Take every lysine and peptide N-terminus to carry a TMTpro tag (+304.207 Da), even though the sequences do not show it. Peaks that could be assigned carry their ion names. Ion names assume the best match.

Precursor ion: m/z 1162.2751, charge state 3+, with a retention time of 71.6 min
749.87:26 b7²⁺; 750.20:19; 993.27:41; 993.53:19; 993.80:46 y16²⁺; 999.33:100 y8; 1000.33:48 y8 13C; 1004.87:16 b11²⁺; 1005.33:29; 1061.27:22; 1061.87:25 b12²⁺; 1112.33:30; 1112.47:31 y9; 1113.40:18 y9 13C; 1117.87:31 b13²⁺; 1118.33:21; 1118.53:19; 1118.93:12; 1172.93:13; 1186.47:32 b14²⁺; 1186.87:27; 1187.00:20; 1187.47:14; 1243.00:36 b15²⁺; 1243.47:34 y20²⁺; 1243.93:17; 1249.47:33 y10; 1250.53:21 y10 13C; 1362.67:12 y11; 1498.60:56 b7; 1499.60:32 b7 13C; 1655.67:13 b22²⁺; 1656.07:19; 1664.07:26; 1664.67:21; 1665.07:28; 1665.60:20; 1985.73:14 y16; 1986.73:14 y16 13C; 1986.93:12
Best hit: FNKEQQN(deam)AFYEILHLPNLNEEQR at M+1, likely
Precursor neutral mass: 3483.803 Da (M+1 peak)

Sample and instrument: This sample is of Homo sapiens origin. The sample: material: pluripotent stem cell chromatin; extract: anti-PCGF3+5 chromatin immunoprecipitation (RIME). Proteolysis was carried out with trypsin. The measurements used Orbitrap Fusion Lumos as the mass spectrometer and CID for fragmentation. The fragment scans are low resolution (about ±0.5 m/z).